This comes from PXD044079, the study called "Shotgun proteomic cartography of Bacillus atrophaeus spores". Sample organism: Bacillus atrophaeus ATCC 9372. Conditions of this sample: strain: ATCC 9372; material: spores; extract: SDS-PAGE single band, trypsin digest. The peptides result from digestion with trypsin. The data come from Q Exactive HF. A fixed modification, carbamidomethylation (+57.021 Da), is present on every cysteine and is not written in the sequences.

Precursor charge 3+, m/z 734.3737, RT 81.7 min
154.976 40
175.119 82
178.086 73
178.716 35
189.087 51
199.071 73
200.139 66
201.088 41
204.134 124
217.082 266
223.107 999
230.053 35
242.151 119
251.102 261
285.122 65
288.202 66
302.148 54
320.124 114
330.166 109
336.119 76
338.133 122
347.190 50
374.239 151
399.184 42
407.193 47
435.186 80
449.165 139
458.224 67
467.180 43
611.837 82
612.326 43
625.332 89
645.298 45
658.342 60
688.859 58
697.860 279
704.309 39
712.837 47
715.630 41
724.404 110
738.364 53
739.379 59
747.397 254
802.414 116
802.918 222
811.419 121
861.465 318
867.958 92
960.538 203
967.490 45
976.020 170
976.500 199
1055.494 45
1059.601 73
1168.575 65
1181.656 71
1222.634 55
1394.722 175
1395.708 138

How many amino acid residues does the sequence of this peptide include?
The peptide is 20 residues long.

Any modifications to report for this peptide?
No, none to report.

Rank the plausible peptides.
SYSELQVGDYVVHVNHGIGK, very strong

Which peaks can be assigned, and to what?
204.134 y2+, 374.239 y4+, 625.332 y6+, 724.404 y7+, 861.465 y8+, 960.538 y9+, 1059.601 y10+, 611.837 y11++, 1394.722 y13+, 697.860 y13++, 747.397 y14++, 811.419 y15++, 867.958 y16++, 976.020 y18++, 251.102 b2+, 338.133 b3+, 467.180 b4+, 688.859 y13-H2O++, 802.414 y15-H2O++, 802.918 y15-NH3++, 967.490 y18-NH3++, 320.124 b3-H2O+, 449.165 b4-H2O+, 223.107 a2+, 189.087 internal SE-CO, 199.071 internal SE-H2O, 217.082 internal SE, 242.151 internal LQ, 330.166 internal SEL, 336.119 internal GDY, 435.186 internal VGDY, 458.224 internal SELQ

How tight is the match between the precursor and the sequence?
The calculated m/z comes out at 734.3710, for an error of +3.6 ppm.

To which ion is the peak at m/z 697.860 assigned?
The ion at m/z 697.860 is y13++, corresponding to the last 13 residues (GDYVVHVNHGIGK), charge 2+.